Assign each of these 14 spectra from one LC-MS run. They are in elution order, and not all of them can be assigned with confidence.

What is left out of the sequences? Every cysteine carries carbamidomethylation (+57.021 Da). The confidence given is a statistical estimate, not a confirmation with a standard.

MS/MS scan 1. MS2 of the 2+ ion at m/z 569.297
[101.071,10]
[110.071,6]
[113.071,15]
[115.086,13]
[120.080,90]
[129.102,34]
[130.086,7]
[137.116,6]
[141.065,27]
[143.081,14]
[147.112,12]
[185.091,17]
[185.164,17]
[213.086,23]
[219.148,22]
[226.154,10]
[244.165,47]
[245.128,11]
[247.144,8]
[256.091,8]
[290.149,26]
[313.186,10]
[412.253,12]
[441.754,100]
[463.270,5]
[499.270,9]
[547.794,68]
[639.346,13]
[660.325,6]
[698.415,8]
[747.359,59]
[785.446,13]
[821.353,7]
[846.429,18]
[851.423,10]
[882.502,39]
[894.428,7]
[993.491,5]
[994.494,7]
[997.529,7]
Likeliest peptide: [Carbamyl]-PDPSKSAPAPK
Estimated confidence: 99%
Molecular formula: C49H80N14O17
Intensity explained: 44%
Neutral mass: 1136.579 Da
Residues whose order the peaks leave open: K5-A7, P8-A9
Fragment annotation: 113.071: a1, 129.102: y1-H2O, 130.086: y1-NH3, 141.065: b1, 147.112: y1, 226.154: y2-H2O, 244.165: y2, 256.091: b2, 313.186: internal PSK, 412.253: y4, 441.754: y9++, 499.270: y10++, 698.415: y7, 785.446: y8, 882.502: y9, 894.428: b9, 997.529: y10

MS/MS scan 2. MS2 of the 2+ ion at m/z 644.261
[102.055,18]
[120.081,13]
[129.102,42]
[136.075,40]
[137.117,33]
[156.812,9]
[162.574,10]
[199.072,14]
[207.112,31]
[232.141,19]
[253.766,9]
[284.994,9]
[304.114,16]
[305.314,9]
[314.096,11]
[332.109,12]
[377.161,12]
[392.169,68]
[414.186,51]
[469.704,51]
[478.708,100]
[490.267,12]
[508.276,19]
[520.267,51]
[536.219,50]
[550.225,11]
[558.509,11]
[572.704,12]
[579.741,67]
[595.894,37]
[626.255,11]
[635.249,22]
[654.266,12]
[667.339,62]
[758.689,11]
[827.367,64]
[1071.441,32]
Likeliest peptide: [Carbamyl]-SSNECFKCGR
Estimated confidence: 99%
Molecular formula: C49H78N18O19S2
Intensity explained: 47%
Neutral mass: 1286.507 Da
Residues whose order the peaks leave open: S1-N3, G9-R10
Fragment annotation: 102.055: E immonium, 120.081: F immonium, 232.141: y2, 392.169: y3, 414.186: y6++, 469.704: y7-H2O++, 478.708: y7++, 520.267: y4, 667.339: y5, 827.367: y6

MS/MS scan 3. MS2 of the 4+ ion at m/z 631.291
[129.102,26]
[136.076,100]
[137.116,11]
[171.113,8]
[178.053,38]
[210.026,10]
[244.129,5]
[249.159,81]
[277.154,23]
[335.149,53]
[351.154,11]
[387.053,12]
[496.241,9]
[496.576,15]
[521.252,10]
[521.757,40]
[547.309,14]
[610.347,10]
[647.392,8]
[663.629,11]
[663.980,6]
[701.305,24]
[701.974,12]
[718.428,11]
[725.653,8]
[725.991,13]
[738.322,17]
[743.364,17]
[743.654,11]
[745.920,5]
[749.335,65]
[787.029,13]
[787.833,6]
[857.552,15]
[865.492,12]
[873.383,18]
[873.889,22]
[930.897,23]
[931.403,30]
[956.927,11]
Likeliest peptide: YLAADKDGNVTCEREVPGPDCR
Estimated confidence: 90%
Molecular formula: C103H164N32O38S2
Intensity explained: 63%
Neutral mass: 2521.135 Da
Residues whose order the peaks leave open: G8-V10, T11-V16, P17-D20, C21-R22
Fragment annotation: 136.076: Y immonium, 244.129: internal DK, 249.159: a2, 277.154: b2, 335.149: y2, 351.154: y6++, 663.629: y17+++, 701.305: y6, 701.974: y18+++, 725.653: y19+++, 725.991: y19+++ 13C, 738.322: y12++, 749.335: y20+++, 787.029: y21+++, 873.383: y15++, 873.889: y15++ 13C, 930.897: y16++, 931.403: b9-NH3

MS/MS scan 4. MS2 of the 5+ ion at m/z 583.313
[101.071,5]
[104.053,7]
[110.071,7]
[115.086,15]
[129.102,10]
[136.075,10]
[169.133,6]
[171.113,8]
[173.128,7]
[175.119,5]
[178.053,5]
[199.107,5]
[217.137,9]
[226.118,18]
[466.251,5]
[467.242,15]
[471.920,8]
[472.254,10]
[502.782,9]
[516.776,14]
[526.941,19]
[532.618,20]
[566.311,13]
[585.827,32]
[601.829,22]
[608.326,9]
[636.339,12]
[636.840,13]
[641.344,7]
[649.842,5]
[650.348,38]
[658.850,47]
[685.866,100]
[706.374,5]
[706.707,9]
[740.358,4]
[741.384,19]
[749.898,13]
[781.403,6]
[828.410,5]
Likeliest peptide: TPSDKPVAHVVANPQAEGQLQWLNRR as its M+1 isotope
Estimated confidence: 90%
Molecular formula: C127H203N41O38
Intensity explained: 71%
Neutral mass: 2911.529 Da (M+1 peak)
Residues whose order the peaks leave open: T1-P2, S3-H9, G18-R25
Fragment annotation: 101.071: Q immonium, 110.071: H immonium, 171.113: a2, 175.119: y1, 199.107: b2, 226.118: internal PQ, 467.242: b9++, 471.920: b14+++, 472.254: b14+++ 13C, 516.776: b10++, 532.618: y13+++, 566.311: b11++, 585.827: y9++, 601.829: b12++, 641.344: y10-H2O++, 649.842: b13-H2O++, 650.348: y10++, 658.850: b13++, 685.866: y11++, 741.384: y12-NH3++, 749.898: y12++

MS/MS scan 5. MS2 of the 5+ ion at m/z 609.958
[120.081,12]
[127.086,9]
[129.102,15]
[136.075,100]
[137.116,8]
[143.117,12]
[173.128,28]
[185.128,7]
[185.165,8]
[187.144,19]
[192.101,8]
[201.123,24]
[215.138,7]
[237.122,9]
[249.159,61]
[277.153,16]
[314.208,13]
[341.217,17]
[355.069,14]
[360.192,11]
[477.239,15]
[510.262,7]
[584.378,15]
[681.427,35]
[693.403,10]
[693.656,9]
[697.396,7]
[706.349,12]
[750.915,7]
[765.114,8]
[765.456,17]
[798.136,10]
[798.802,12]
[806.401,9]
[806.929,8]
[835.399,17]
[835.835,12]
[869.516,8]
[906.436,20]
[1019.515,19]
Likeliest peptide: YLYTLVITDKEKAEKLKQSLPPGLAVK
Estimated confidence: 90%
Molecular formula: C142H237N33O40
Intensity explained: 60%
Neutral mass: 3044.754 Da
Residues whose order the peaks leave open: Y1-L2, I7-L20, P22-K27
Fragment annotation: 129.102: y1-H2O, 136.075: Y immonium, 173.128: internal SL-CO, 185.128: internal LA, 187.144: internal TL-CO, 201.123: internal SL, 215.138: internal TL, 249.159: a2, 277.153: b2, 314.208: internal TLV, 341.217: y7++, 584.378: y6, 681.427: y7, 765.114: y21+++, 798.136: y22+++, 835.835: y23+++, 869.516: y24+++

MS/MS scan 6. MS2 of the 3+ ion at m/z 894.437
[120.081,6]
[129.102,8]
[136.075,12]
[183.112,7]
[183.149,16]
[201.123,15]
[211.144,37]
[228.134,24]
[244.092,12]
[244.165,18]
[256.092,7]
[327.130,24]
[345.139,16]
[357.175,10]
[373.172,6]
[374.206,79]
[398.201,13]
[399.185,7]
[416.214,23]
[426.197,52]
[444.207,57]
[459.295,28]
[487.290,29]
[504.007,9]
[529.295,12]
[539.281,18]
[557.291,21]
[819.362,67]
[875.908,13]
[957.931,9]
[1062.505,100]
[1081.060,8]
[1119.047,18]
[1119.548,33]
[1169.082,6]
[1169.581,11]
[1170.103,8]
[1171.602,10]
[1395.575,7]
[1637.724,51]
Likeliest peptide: AGDTVIPLYIPQCGECKFCLNPK as its M+1 isotope
Estimated confidence: 90%
Molecular formula: C118H186N30O35S3
Intensity explained: 86%
Neutral mass: 2680.289 Da (M+1 peak)
Residues whose order the peaks leave open: A1-D3, P7-Y9, P11-N21, P22-K23
Fragment annotation: 120.081: F immonium, 129.102: y1-H2O, 136.075: Y immonium, 183.112: internal TV-H2O, 183.149: internal IP-CO, 201.123: internal TV, 211.144: internal IP, 228.134: internal LN, 244.092: b3, 244.165: y2, 327.130: b4-H2O, 345.139: b4, 373.172: internal GDTV, 374.206: internal PLY, 416.214: a5, 426.197: b5-H2O, 444.207: b5, 487.290: internal IPLY, 529.295: a6, 539.281: b6-H2O, 557.291: b6, 819.362: y13++, 875.908: y14++, 1062.505: y17++, 1119.047: y18++, 1119.548: y18++ 13C, 1395.575: y11-NH3, 1637.724: y13

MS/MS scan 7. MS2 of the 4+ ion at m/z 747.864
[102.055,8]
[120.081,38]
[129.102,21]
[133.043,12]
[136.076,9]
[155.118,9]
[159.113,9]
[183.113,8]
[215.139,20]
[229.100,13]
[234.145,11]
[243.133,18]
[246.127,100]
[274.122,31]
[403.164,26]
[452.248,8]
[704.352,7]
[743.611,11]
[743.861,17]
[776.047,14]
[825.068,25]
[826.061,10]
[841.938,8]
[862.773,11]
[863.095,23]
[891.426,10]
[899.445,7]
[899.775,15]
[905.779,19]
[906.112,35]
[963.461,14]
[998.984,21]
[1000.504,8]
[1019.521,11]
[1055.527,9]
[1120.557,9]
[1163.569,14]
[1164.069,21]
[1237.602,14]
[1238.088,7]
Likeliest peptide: CLELFSELAEDKENYKKFYEAFSK
Estimated confidence: 90%
Molecular formula: C137H202N30O43S
Intensity explained: 78%
Neutral mass: 2987.427 Da
Residues whose order the peaks leave open: C1-L2, S6-E7, E10-K16, F18-E20, A21-F22, S23-K24
Fragment annotation: 102.055: E immonium, 120.081: F immonium, 129.102: y1-H2O, 133.043: a1, 136.076: Y immonium, 215.139: internal LE-CO, 234.145: y2, 243.133: internal LE, 246.127: a2, 274.122: b2, 403.164: b3, 452.248: y4, 704.352: y11-NH3++, 743.611: precursor-NH3++++, 743.861: precursor-NH3++++ 13C, 776.047: y19+++, 825.068: y20+++, 891.426: y7, 905.779: y22+++, 906.112: y22+++ 13C, 963.461: y15++, 998.984: y16++, 1019.521: y8, 1055.527: y17++, 1163.569: y19++, 1164.069: y19++ 13C

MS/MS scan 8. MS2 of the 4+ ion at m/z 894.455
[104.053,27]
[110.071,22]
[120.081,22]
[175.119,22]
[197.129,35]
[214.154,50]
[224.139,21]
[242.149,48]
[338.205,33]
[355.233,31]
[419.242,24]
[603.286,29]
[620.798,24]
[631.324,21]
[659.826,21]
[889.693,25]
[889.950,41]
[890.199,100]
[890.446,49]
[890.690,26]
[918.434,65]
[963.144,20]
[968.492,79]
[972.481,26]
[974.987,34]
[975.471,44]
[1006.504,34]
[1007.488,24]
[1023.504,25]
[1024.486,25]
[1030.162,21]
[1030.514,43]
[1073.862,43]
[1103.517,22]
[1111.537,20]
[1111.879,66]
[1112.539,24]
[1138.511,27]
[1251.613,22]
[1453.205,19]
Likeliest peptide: QLIMANPQMQQLIQRNPEISHMLNNPDIMR as its M+1 isotope
Estimated confidence: 90%
Molecular formula: C151H253N47O45S4
Intensity explained: 66%
Neutral mass: 3573.791 Da (M+1 peak)
Residues whose order the peaks leave open: Q1-L2, P7-S20, L23-N25, P26-D27, I28-M29
Fragment annotation: 104.053: M immonium, 110.071: H immonium, 175.119: y1, 214.154: a2, 224.139: b2-H2O, 242.149: b2, 338.205: b3-NH3, 355.233: b3, 419.242: y3, 620.798: y10++, 631.324: y5, 889.693: precursor-H2O++++, 889.950: precursor-NH3++++, 890.199: precursor-NH3++++ 13C, 890.446: precursor-NH3++++ 13C2, 890.690: precursor-NH3++++ 13C3, 968.492: y24+++, 972.481: y8, 1006.504: y25+++, 1024.486: y17-NH3++, 1030.162: y26+++, 1073.862: y27+++, 1103.517: y9, 1111.537: y28+++, 1111.879: y28+++ 13C

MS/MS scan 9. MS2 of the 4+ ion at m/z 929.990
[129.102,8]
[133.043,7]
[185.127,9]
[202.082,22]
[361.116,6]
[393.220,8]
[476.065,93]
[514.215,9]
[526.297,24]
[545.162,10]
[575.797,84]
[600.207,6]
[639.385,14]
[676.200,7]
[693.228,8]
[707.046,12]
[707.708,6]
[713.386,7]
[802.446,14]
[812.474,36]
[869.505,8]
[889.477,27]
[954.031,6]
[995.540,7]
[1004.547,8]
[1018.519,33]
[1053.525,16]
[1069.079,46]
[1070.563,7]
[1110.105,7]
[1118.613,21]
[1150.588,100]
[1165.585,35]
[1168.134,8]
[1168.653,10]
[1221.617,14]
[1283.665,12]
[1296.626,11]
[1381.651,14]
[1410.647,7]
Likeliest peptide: KQSLGELIGTLNAAKVPADTEVVCAPPTAYIDFAR as its M+1 isotope
Estimated confidence: 90%
Molecular formula: C165H267N43O52S
Intensity explained: 52%
Neutral mass: 3715.931 Da (M+1 peak)
Residues whose order the peaks leave open: K1-I8, G9-V16, P17-D19, P27-D32, F33-R35
Fragment annotation: 133.043: C(cam) immonium, 393.220: y3, 514.215: internal PADTE, 575.797: y10++, 812.474: b16++, 869.505: b8, 954.031: b19++, 995.540: b20-H2O++, 1004.547: b20++, 1053.525: y9, 1069.079: b21++, 1110.105: b22-NH3++, 1118.613: b22++, 1150.588: y10, 1168.134: b23++, 1221.617: y11, 1283.665: b25++, 1381.651: y12

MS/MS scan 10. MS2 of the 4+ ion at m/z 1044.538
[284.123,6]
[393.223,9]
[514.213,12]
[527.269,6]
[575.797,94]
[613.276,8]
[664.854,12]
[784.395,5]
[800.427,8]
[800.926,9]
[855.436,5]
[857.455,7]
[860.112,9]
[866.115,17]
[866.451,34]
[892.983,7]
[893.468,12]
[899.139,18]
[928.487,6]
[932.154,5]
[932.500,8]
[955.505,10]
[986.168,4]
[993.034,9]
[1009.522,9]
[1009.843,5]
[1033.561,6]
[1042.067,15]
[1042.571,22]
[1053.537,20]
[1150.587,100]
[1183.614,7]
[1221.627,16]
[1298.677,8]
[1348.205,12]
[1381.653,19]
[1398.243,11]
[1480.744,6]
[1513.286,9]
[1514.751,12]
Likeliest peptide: MN[Deamidated]GRKQSLGELIGTLNAAKVPADTEVVCAPPTAYIDFAR
Estimated confidence: 80%
Also possible: MNGRKQ[Deamidated]SLGELIGTLNAAKVPADTEVVCAPPTAYIDFAR (10%)
Neutral mass: 4174.123 Da
Fragment annotation (first sequence): 284.123: internal PAD, 393.223: y3, 514.213: internal PADTE, 527.269: y9++, 575.797: y10++, 664.854: b12++, 784.395: y6, 800.427: b15++, 800.926: b15++ 13C, 855.436: y7, 857.455: b16++, 866.115: b25+++, 866.451: b25+++ 13C, 899.139: b26+++, 928.487: b18++, 932.154: b27+++, 1033.561: b20-NH3++, 1042.067: b20++, 1042.571: b20++ 13C, 1053.537: y9, 1150.587: y10, 1183.614: b23++, 1221.627: y11, 1298.677: b25++, 1348.205: b26++, 1381.653: y12, 1480.744: y13, 1513.286: b29++

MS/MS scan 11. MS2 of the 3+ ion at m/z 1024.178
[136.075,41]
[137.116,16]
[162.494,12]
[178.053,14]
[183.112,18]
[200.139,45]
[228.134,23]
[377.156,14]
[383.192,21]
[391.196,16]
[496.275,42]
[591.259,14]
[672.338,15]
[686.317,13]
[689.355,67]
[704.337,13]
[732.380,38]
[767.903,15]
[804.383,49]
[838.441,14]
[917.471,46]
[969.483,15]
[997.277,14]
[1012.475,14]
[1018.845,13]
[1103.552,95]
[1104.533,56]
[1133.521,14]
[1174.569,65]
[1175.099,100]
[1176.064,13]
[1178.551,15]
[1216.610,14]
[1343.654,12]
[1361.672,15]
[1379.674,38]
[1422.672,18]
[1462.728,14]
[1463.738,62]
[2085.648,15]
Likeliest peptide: QVYMSLPQGEKVQAMYIWIDGTGEGLR as its M+1 isotope
Estimated confidence: 90%
Molecular formula: C137H213N35O41S2
Intensity explained: 52%
Neutral mass: 3069.512 Da (M+1 peak)
Residues whose order the peaks leave open: Q1-V2, M4-L6, P7-E10, K11-M15, G21-R27
Fragment annotation: 136.075: Y immonium, 200.139: a2, 228.134: b2, 391.196: b3, 591.259: b5-H2O, 672.338: y7-NH3, 689.355: y7, 704.337: b6-H2O, 804.383: y8, 917.471: y9, 1103.552: y10, 1133.521: b10, 1174.569: y21++, 1216.610: y11, 1343.654: b12-NH3, 1361.672: y12-H2O, 1379.674: y12, 1462.728: y26-NH3++

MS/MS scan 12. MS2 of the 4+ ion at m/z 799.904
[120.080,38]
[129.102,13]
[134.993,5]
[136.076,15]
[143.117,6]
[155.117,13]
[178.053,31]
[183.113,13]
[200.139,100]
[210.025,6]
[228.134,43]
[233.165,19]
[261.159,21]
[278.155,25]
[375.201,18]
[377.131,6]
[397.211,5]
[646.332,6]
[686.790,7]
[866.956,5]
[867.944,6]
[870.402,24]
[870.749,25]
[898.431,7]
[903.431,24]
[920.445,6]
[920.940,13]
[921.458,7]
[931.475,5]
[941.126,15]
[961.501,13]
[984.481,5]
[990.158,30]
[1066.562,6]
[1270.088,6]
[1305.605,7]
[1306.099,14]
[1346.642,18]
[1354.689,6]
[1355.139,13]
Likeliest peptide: NIFLVAATLRPETMFGQTN[Deamidated]CWVRPDMK
Estimated confidence: 35%
Also possible: NIFLVAATLRPETMFGQ[Deamidated]TNCWVRPDMK (30%); NIFLVAATLRPETMFGQTNCWVRPDMK as its M+1 isotope (25%)
Neutral mass: 3195.587 Da
Fragment annotation (first sequence): 120.080: F immonium, 129.102: y1-H2O, 200.139: a2, 228.134: b2, 233.165: internal IF-CO, 261.159: internal IF, 278.155: y2, 375.201: b3, 646.332: y5, 870.749: y22+++, 931.475: y7, 1270.088: y21++, 1305.605: y22++, 1306.099: y22++ 13C, 1346.642: y23-NH3++, 1355.139: y23++

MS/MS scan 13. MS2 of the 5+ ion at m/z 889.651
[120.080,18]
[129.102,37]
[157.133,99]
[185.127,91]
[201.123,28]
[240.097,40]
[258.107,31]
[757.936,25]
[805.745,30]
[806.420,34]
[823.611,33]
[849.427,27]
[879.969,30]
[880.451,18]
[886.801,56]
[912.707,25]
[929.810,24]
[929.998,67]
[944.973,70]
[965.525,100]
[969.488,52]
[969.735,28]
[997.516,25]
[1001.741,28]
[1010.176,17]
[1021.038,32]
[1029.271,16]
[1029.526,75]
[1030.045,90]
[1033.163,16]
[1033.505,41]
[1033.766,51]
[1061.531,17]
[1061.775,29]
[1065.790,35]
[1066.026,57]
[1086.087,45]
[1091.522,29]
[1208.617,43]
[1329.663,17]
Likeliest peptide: ALEQQVEEMKTQLEELEDELQATEDAKLRLEVNLQAMK as its M+1 isotope
Estimated confidence: 20%
Also possible: ALEQQVEEMKTQLEELEDELQ[Deamidated]ATEDAKLRLEVNLQAMK (15%); ALEQQVEEMKTQLEELEDELQATEDAKLRLEVN[Deamidated]LQAMK (15%); ALEQQVEEMKTQLEELEDELQATEDAKLRLEVNLQ[Deamidated]AMK (10%)
Neutral mass: 4443.219 Da (M+1 peak)
Fragment annotation (first sequence): 129.102: y1-H2O, 157.133: a2, 185.127: b2, 805.745: y21+++, 929.998: y16++, 965.525: y17++, 1010.176: y26+++, 1021.038: y18-NH3++, 1029.526: y18++, 1086.087: y19++

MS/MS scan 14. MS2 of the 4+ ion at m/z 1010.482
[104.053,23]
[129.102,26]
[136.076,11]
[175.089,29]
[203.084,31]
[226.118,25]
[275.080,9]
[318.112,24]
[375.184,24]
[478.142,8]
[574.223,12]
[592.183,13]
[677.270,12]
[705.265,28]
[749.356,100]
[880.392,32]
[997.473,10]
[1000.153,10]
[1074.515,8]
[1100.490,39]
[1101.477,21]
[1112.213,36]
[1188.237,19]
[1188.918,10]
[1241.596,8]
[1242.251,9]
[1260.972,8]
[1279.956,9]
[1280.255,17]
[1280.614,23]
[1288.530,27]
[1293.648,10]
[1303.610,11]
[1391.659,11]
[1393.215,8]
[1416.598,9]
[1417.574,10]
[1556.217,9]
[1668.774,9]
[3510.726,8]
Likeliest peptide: MADCGGLPQISQPAKLAEAFKYFVQGMGYMPSASMTR
Estimated confidence: 90%
Molecular formula: C177H276N46O52S5
Intensity explained: 64%
Neutral mass: 4037.899 Da
Residues whose order the peaks leave open: M1-A2, P8-V24, G26-M27, G28-Y29, P31-R37
Fragment annotation: 104.053: M immonium, 136.076: Y immonium, 175.089: a2, 203.084: b2, 226.118: internal PQ, 275.080: internal CGG, 318.112: b3, 375.184: y7++, 478.142: b4, 592.183: b6, 677.270: a7, 705.265: b7, 749.356: y7, 880.392: y8, 1100.490: y10, 1112.213: y30+++, 1288.530: y12, 1416.598: y13

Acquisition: Material from Homo sapiens was analysed. A method paper presenting a Bayesian model for differential expression in labelling-based quantitative proteomics, which analyses peptide-level ratios. These runs belong to a benchmark in which the UPS1 standard protein mixture was spiked in at different amounts, so the differential expression states are known. Conditions of this sample: material: UPS1 protein standard spike-in; dose: 100 fmol UPS1; method: Q Exactive shotgun LC-MS/MS. Enzymatic digestion was performed using trypsin. Fragmentation: HCD.